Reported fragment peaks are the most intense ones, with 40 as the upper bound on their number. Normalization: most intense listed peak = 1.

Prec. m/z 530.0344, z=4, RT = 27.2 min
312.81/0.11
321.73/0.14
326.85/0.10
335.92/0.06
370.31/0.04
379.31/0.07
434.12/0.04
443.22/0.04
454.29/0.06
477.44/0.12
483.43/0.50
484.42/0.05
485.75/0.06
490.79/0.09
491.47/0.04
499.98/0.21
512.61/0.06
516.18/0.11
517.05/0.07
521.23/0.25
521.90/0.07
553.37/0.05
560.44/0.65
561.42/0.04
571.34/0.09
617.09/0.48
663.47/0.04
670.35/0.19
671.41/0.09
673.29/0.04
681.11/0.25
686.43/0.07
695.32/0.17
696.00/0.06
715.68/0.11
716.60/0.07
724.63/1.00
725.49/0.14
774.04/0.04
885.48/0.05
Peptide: VRVESVSQLAEVEASEKEK
Est. probability: 0.90
Mods: none
Formula: C89H153N25O34
Mass error: +3.5 ppm
Matched intensity: 65%
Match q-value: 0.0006
Species: Trypanosoma brucei
Neutral mass: 2116.108 Da
Assigned peaks: {"y13++": 724.63, "y10++": 560.44, "y13+++": 483.43, "y11++": 617.09, "y12++": 681.11, "b9++": 499.98, "b6": 670.35, "b6 iso1": 671.41, "b5": 571.34, "b9-H2O++": 490.79, "b7++": 379.31, "b6++": 335.92, "b5-H2O": 553.37, "b8": 885.48, "b8++": 443.22, "y14++": 774.04}

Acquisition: In terms of species, the sample is from Trypanosoma brucei. Recorded for this sample: material: cell lysate; treatment: affinity pull-down with TbUMSBP2 bait; extract: high-salt eluate, SDS-PAGE gel band, tryptic digest. Protein cleavage by trypsin. Acquisition details: instrument LTQ Orbitrap, fragmentation CID. Low-resolution MS/MS; allow 0.5 m/z on fragment masses.